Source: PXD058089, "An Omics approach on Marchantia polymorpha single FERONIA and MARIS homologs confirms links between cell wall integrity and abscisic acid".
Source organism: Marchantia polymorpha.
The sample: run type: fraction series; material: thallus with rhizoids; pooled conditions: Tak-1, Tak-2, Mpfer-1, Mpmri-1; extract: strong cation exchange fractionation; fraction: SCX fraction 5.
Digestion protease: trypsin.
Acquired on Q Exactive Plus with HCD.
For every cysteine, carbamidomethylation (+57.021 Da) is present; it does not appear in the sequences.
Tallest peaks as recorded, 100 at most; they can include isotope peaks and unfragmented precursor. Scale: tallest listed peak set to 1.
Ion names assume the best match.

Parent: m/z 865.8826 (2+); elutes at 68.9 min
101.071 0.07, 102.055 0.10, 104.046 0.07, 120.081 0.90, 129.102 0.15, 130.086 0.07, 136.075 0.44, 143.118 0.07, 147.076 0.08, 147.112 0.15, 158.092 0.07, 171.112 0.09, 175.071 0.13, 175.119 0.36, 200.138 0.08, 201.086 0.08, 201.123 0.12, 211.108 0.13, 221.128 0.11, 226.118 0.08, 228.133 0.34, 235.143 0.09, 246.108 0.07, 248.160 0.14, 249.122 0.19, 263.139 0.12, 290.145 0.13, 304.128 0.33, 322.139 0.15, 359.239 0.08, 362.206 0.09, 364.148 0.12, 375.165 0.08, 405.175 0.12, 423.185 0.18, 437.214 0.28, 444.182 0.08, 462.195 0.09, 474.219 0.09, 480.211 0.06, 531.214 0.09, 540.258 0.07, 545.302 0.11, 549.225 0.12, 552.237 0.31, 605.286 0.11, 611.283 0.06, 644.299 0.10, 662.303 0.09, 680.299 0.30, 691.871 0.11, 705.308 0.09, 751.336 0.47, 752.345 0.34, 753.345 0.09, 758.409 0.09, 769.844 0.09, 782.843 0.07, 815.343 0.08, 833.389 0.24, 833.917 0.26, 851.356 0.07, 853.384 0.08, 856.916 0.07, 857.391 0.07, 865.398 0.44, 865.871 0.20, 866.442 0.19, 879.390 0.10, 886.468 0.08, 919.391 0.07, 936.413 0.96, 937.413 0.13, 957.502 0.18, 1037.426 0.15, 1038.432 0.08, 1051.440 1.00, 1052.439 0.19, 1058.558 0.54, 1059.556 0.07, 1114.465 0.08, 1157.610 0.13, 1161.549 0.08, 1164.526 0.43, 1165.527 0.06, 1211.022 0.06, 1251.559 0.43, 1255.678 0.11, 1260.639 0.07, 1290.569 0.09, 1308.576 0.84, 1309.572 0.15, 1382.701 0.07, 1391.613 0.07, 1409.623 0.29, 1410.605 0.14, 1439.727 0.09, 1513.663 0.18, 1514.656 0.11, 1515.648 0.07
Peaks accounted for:
- imm(Q), 101.07
- imm(F), 120.08
- a2+, 147.08
- y1-NH3+, 158.09
- b2+, 175.07
- y1+, 175.12
- int(SL), 201.12
- int(FT-CO), 221.13
- int(TGS), 246.11
- int(FT), 249.12
- y2+, 290.15
- b3-H2O+, 304.13
- b3+, 322.14
- b4-H2O+, 405.18
- b4+, 423.19
- y3+, 437.21
- b5-H2O+, 462.20
- b5+, 480.21
- b6-H2O+, 549.23
- y4+, 552.24
- b7-H2O+, 662.30
- y5+, 680.30
- y13++, 705.31
- y6+, 751.34
- y6+ isotope, 752.35
- y6+ 2nd isotope, 753.35
- y14-H2O++, 769.84
- y7+, 879.39
- y8-NH3+, 919.39
- y8+, 936.41
- y8+ isotope, 937.41
- y9+, 1051.44
- y9+ isotope, 1052.44
- y10+, 1164.53
- y10+ isotope, 1165.53
- y11+, 1251.56
- y12-H2O+, 1290.57
- y12+, 1308.58
- y12+ isotope, 1309.57
- y13-H2O+, 1391.61
- y13+, 1409.62
Peptide matches:
1. SSFTGSLDGQAQDFDR (near certain)
Modified residues: none; Formula: C72H107N21O29; Precursor mass error: -2.1 ppm; Matched intensity: 57%; Cleavages seen: 14 of 15; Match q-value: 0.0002; Order not shown by the fragments: none